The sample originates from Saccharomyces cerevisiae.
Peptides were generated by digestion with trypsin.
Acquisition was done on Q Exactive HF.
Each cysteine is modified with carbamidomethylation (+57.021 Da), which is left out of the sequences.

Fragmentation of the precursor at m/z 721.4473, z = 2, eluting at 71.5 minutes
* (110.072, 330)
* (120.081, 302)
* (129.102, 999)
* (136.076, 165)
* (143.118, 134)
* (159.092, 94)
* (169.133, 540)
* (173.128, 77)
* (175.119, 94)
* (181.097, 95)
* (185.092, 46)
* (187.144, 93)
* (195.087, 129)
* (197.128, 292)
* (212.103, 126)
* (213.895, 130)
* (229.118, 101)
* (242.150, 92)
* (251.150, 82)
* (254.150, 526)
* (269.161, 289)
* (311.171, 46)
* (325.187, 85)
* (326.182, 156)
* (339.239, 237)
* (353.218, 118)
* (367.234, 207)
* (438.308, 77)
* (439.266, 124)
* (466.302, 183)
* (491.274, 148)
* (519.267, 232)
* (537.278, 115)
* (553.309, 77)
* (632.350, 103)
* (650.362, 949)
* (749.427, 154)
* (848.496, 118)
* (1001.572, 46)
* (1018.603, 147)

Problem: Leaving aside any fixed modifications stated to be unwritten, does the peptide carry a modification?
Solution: No modifications to list.

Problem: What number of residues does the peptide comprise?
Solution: Residues: 14.

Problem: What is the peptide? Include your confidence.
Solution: VKPVGIVVPNLGHL
Certainty: near certain, 98%

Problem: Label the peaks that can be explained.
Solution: {"650.362": "y6+", "254.150": "int PVG", "110.072": "immonium H", "269.161": "y2+", "519.267": "int PNLGH", "367.234": "int PVGI", "466.302": "int PVGIV", "326.182": "y3+", "749.427": "y7+", "1018.603": "y10+", "439.266": "y4+", "848.496": "y8+", "325.187": "int PNL", "251.150": "y2-H2O+", "553.309": "y5+", "1001.572": "y10-NH3+", "311.171": "int VPN"}

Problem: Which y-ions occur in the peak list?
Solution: y2, y3, y4, y5, y6, y7, y8 and y10.